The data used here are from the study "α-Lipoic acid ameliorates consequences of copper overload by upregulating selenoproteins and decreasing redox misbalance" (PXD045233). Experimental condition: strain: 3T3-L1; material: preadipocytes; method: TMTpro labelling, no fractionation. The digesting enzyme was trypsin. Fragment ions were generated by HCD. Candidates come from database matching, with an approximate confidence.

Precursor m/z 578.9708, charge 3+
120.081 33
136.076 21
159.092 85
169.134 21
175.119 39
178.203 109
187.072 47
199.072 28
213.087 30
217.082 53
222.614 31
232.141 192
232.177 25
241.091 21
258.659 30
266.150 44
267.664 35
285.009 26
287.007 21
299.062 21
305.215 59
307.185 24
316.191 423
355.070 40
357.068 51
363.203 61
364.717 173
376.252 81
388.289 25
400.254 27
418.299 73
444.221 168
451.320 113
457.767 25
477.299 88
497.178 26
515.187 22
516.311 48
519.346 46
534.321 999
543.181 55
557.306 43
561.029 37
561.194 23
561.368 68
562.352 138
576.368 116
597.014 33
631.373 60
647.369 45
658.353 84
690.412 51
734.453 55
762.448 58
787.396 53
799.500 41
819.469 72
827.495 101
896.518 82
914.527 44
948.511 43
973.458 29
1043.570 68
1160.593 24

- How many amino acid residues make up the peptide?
  It has 13 residues.

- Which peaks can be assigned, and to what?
  159.092 Imm-W, 175.119 y1, 222.614 y4++, 232.141 y2, 305.215 tag ion, 418.299 b1, 444.221 y4, 519.346 b2, 557.306 y5, 576.368 b3, 658.353 y6, 734.453 a4, 762.448 b4, 787.396 y7, 819.469 b5, 948.511 b6, 973.458 y9, 1160.593 b8-H2O

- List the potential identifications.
  [TMTpro]-ITGWGEETLPDGR (99%)

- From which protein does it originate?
  Tubulointerstitial nephritis antigen-like (Tinagl1, Q99JR5), residues 403 to 415.

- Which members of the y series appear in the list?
  y1, y2, y4, y5, y6, y7 and y9.

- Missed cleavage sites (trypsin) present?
  There are none.